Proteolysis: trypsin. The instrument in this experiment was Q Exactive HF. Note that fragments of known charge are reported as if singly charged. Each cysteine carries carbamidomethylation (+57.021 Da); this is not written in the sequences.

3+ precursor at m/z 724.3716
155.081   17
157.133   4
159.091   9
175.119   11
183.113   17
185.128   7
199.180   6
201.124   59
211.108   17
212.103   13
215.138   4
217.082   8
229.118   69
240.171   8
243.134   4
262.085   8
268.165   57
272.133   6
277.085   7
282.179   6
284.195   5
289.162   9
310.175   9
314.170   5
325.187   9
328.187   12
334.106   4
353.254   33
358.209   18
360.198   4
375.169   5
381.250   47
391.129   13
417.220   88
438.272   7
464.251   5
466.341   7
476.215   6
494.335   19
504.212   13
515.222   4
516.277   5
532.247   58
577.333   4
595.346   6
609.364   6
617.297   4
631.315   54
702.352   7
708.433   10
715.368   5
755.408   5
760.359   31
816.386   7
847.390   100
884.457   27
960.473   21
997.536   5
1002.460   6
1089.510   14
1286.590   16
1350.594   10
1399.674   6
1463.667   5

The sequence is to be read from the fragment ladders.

The precursor ion (m/z 724.3716, charge 3+) has a neutral mass of 2170.093 Da.

y-ion series, C-terminus onward, starting at 19.018 (water plus a proton):
y1 175.119: +156.101 = R
y2 289.162: +114.043 = N
y3 360.198: +71.036 = A
y4 417.220: +57.022 = G
y5 532.247: +115.027 = D
y6 631.315: +99.068 = V
y7 760.359: +129.044 = E
y8 847.390: +87.031 = S
y9 960.473: +113.083 = L/I
y10 1089.510: +129.037 = E
y 1350.594: +261.084 = a gap, perhaps C(+57.02) + T, or M(+15.99) + N
y 1463.667: +113.073 = L/I
From: last y ion; to: whole peptide (MH+); difference: 707.43 = a gap, left open

b ions read from the N-terminal end; the starting point is a proton (1.007):
b2 229.118: +228.111 = a gap, perhaps D + L/I, or E + V, or M + P
b3 328.187: +99.069 = V
b 595.346: +267.159 = a gap, left open
b 708.433: +113.087 = L/I

Putting the steps together: [228.111 Da]V[267.159 Da]LL[261.084 Da]ELSEVDGANR. This is not a full sequence. L = Leu or Ile.

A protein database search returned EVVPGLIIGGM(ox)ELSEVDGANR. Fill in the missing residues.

- EV: calculated 228.111, observed 228.111
- PGL: calculated 267.158, observed 267.159
- GGM(ox): calculated 261.078, observed 261.084
Whole peptide: calculated 2170.094 Da, measured 2170.093.

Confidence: high, 99%
Ion assignments: 175.12 y1 | 289.16 y2 | 360.20 y3 | 417.22 y4 | 532.25 y5 | 631.32 y6 | 760.36 y7 | 847.39 y8 | 960.47 y9 | 1089.51 y10 | 1350.59 y13 | 1463.67 y14 | 229.12 b2 | 328.19 b3 | 595.35 b6 | 708.43 b7 | 272.13 y2-17 | 515.22 y5-17 | 1286.59 y13-64 | 1399.67 y14-64 | 211.11 b2-18 | 310.18 b3-18 | 464.25 b5-18 | 577.33 b6-18 | 201.12 a2 | 155.08 internal PG | 215.14 internal EL-28 | 217.08 internal SE | 243.13 internal EL | 262.09 internal GGM(ox) | 268.17 internal PGL | 277.09 internal M(ox)E | 284.20 internal GLI | 334.11 internal GM(ox)E | 375.17 internal IGGM(ox) | 381.25 internal PGLI | 391.13 internal GGM(ox)E | 494.34 internal PGLII